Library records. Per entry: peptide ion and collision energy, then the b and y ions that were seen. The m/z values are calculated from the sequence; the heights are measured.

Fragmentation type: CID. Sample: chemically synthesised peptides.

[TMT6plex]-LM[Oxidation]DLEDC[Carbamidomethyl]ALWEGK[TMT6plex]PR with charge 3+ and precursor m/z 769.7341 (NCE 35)
1. (272.172 40) "y2"
2. (315.218 50) "y3++"
3. (343.254 350) "b1"
4. (408.250 10) "y5++"
5. (490.290 30) "b2"
6. (501.290 130) "y6++"
7. (557.832 50) "y7++"
8. (593.351 30) "y8++"
9. (605.317 350) "b3"
10. (629.430 30) "y3"
11. (673.366 999) "y9++"
12. (686.451 180) "y4"
13. (718.401 140) "b4"
14. (730.880 330) "y10++"
15. (795.401 40) "y11++"
16. (815.494 140) "y5"
17. (847.443 90) "b5"
18. (851.943 899) "y12++"
19. (909.456 70) "y13++"
20. (962.470 240) "b6"
21. (982.974 80) "y14++"
22. (1001.573 200) "y6"
23. (1018.515 90) "b13++"
24. (1067.042 90) "b14++"
25. (1114.657 50) "y7"
26. (1122.501 20) "b7"
27. (1185.694 20) "y8"
28. (1193.538 80) "b8"
29. (1306.622 80) "b9"
30. (1345.725 10) "y9"
31. (1492.701 10) "b10"
32. (1621.744 50) "b11"

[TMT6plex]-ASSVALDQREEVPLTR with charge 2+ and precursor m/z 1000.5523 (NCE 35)
1. (388.239 10) "b2"
2. (475.271 40) "b3"
3. (486.303 100) "y4"
4. (564.312 60) "y9++"
5. (574.340 50) "b4"
6. (585.372 240) "y5"
7. (643.849 10) "b10++"
8. (645.377 80) "b5"
9. (708.370 30) "b11++"
10. (713.886 10) "y12++"
11. (714.414 70) "y6"
12. (757.904 20) "b12++"
13. (758.461 70) "b6"
14. (763.420 20) "y13++"
15. (806.431 30) "b13++"
16. (843.457 70) "y7"
17. (850.452 40) "y15++"
18. (862.973 40) "b14++"
19. (873.488 999) "b7"
20. (913.497 70) "b15++"
21. (1127.617 490) "y9"
22. (1157.648 40) "b9"
23. (1242.644 20) "y10"
24. (1286.690 60) "b10"
25. (1355.728 10) "y11"
26. (1415.733 180) "b11"
27. (1514.801 90) "b12"
28. (1699.897 10) "y15"
29. (1724.938 10) "b14"
30. (1825.986 70) "b15"

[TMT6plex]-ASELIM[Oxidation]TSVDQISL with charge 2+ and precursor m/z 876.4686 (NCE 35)
1. (301.207 36) "b1"
2. (332.218 71) "y3"
3. (460.277 36) "y4"
4. (517.282 107) "b3"
5. (575.304 392) "y5"
6. (630.366 250) "b4"
7. (674.372 107) "y6"
8. (743.450 999) "b5"
9. (761.404 357) "y7"
10. (862.452 285) "y8"
11. (890.485 250) "b6"
12. (991.533 321) "b7"
13. (1009.487 214) "y9"
14. (1078.565 178) "b8"
15. (1122.571 71) "y10"
16. (1177.634 357) "b9"
17. (1235.655 71) "y11"
18. (1292.661 107) "b10"
19. (1420.719 107) "b11"

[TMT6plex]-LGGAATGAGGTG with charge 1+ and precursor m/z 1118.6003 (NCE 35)
1. (343.254 90) "b1"
2. (400.276 130) "b2"
3. (419.188 10) "y6"
4. (457.297 330) "b3"
5. (520.236 30) "y7"
6. (528.334 709) "b4"
7. (591.273 10) "y8"
8. (599.371 759) "b5"
9. (700.419 669) "b6"
10. (757.441 759) "b7"
11. (776.353 60) "y11"
12. (828.478 999) "b8"
13. (885.499 589) "b9"
14. (942.521 539) "b10"
15. (1043.568 579) "b11"

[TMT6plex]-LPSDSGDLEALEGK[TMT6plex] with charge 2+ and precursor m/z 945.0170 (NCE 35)
1. (343.254 420) "b1"
2. (376.276 50) "y1"
3. (433.297 370) "y2"
4. (527.339 30) "b3"
5. (562.340 220) "y3"
6. (624.338 20) "y10++"
7. (642.366 799) "b4"
8. (675.424 190) "y4"
9. (729.398 50) "b5"
10. (746.461 400) "y5"
11. (773.894 240) "y13++"
12. (786.419 20) "b6"
13. (875.504 150) "y6"
14. (901.446 569) "b7"
15. (988.588 699) "y7"
16. (1014.531 70) "b8"
17. (1103.615 50) "y8"
18. (1143.573 220) "b9"
19. (1160.636 90) "y9"
20. (1214.610 100) "b10"
21. (1247.668 899) "y10"
22. (1327.694 110) "b11"
23. (1362.695 40) "y11"
24. (1449.727 40) "y12"
25. (1456.737 190) "b12"
26. (1513.758 30) "b13"
27. (1546.780 999) "y13"

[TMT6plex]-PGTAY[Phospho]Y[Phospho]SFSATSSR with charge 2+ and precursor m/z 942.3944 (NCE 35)
1. (327.223 10) "b1"
2. (349.183 370) "y3"
3. (384.244 310) "b2"
4. (421.704 40) "y8++"
5. (450.231 999) "y4"
6. (485.292 400) "b3"
7. (521.268 519) "y5"
8. (543.219 280) "y9++"
9. (556.329 380) "b4"
10. (608.300 809) "y6"
11. (664.733 80) "y10++"
12. (700.252 300) "y11++"
13. (750.776 60) "y12++"
14. (755.368 350) "y7"
15. (779.287 50) "y13++"
16. (799.359 160) "b5"
17. (842.400 340) "y8"
18. (1042.389 250) "b6"
19. (1085.430 90) "y9"
20. (1129.421 140) "b7"
21. (1276.489 270) "b8"
22. (1328.460 500) "y10"
23. (1363.521 100) "b9"
24. (1399.497 549) "y11"
25. (1434.558 220) "b10"
26. (1500.544 380) "y12"
27. (1535.606 130) "b11"
28. (1557.566 120) "y13"
29. (1622.638 50) "b12"
30. (1709.670 190) "b13"

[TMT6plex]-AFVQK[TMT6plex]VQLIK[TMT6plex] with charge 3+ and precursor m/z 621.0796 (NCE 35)
1. (188.642 20) "y1++"
2. (301.207 170) "b1"
3. (376.276 490) "y1"
4. (448.276 210) "b2"
5. (489.360 430) "y2"
6. (516.834 569) "b5++"
7. (547.344 160) "b3"
8. (566.368 999) "b6++"
9. (593.918 200) "y6++"
10. (602.444 380) "y3"
11. (630.397 579) "b7++"
12. (657.947 320) "y7++"
13. (675.403 100) "b4"
14. (686.939 490) "b8++"
15. (707.482 190) "y8++"
16. (730.502 440) "y4"
17. (743.482 310) "b9++"
18. (781.016 729) "y9++"
19. (829.571 230) "y5"
20. (1032.661 20) "b5"
21. (1131.729 20) "b6"
22. (1186.829 10) "y6"
23. (1259.788 30) "b7"
24. (1372.872 10) "b8"

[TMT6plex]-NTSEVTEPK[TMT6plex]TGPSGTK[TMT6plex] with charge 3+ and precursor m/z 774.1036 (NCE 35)
1. (344.213 37) "b1"
2. (359.718 25) "y5++"
3. (376.276 86) "y1"
4. (445.261 62) "b2"
5. (477.323 37) "y2"
6. (532.293 37) "b3"
7. (534.345 74) "y3"
8. (617.382 62) "y8++"
9. (621.377 37) "y4"
10. (661.335 136) "b4"
11. (665.908 999) "y9++"
12. (718.430 136) "y5"
13. (722.906 222) "b9++"
14. (730.430 530) "y10++"
15. (760.404 333) "b5"
16. (780.953 86) "y11++"
17. (801.941 148) "b11++"
18. (830.488 86) "y12++"
19. (850.467 25) "b12++"
20. (861.452 49) "b6"
21. (876.499 111) "y7"
22. (893.983 49) "b13++"
23. (895.009 37) "y13++"
24. (922.494 12) "b14++"
25. (938.525 111) "y14++"
26. (989.049 111) "y15++"
27. (990.494 284) "b7"
28. (1087.547 12) "b8"
29. (1330.809 37) "y9"